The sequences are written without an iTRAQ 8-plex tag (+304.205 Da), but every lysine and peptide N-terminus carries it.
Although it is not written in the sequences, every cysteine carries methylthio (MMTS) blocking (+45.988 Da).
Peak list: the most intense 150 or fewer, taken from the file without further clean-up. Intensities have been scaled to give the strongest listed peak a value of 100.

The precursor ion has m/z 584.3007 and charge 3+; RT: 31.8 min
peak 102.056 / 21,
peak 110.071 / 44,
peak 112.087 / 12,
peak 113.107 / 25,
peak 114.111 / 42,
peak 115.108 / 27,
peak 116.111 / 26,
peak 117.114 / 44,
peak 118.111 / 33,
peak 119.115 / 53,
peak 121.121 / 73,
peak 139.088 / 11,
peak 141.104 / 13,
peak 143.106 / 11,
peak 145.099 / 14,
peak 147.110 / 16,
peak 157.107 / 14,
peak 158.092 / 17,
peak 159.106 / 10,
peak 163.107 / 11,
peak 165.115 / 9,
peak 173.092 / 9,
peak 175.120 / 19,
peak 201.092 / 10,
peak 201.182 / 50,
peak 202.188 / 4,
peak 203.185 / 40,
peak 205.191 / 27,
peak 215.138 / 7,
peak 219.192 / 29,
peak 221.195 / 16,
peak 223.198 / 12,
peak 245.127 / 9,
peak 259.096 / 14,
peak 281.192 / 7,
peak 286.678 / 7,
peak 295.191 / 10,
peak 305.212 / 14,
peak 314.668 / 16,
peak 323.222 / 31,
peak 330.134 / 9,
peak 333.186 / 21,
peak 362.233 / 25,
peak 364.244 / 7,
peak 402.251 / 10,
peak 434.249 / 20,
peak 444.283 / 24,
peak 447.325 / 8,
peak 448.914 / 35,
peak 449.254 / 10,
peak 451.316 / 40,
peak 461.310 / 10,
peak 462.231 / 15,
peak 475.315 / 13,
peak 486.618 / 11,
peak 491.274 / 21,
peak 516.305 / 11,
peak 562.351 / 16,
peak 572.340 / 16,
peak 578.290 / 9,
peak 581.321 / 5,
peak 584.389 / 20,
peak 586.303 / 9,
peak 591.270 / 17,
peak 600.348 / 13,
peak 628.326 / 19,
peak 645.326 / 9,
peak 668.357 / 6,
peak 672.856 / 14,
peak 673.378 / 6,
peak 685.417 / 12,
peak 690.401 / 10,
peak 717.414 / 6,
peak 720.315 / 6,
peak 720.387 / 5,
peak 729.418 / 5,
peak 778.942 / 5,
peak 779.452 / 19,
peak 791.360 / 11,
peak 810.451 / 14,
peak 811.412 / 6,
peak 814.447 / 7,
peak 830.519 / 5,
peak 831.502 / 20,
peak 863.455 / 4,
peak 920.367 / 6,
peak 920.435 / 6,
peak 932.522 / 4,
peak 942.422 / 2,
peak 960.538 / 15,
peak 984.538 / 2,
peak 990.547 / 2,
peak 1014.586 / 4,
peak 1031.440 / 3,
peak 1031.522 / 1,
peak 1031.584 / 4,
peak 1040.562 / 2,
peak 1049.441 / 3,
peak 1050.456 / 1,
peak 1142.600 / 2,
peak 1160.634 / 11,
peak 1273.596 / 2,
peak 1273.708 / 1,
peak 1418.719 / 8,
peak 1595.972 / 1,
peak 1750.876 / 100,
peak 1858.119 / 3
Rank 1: RQLEEAEEEASR
ID confidence: near certain
Precursor error: +0.1 ppm
Explained intensity: 40%
Backbone bonds with an ion: 10 of 11
Protein: Myosin-14 (MYH14, Q7Z406)
Residues: 1901-1912
Taxon: Homo sapiens
Residues whose order the peaks leave open: A10-S11
Annotated peaks: imm(E) (102.056), imm(R-NH3) (112.087), reporter ion (113.107), reporter ion (114.111), reporter ion (115.108), reporter ion (116.111), reporter ion (117.114), reporter ion (118.111), reporter ion (119.115), reporter ion (121.121), y1-H2O (157.107), y1-NH3 (158.092), y1 (175.120), y2-NH3 (245.127), b2-NH3++ (286.678), b2++ (295.191), cleaved tag (305.212), y3 (333.186), b1 (461.310), y4 (462.231), b6++ (516.305), b2-NH3 (572.340), precursor-H2O+++ (578.290), y5 (591.270), b8++ (645.326), b3-NH3 (685.417), y6 (720.315), y7 (791.360), b4 (831.502), b5 (960.538), y9-H2O (1031.440), b6 (1031.584), y9 (1049.441), b7-H2O (1142.600), b7 (1160.634), b9 (1418.719)

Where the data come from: organism=Homo sapiens. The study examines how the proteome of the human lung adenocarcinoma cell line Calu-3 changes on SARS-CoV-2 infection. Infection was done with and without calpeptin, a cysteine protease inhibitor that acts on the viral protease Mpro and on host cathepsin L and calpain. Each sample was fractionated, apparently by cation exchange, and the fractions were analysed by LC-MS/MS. Conditions of this sample: strain: Calu-3; material: cells. The proteins were cleaved with trypsin. Instrument for these spectra: TripleTOF 5600.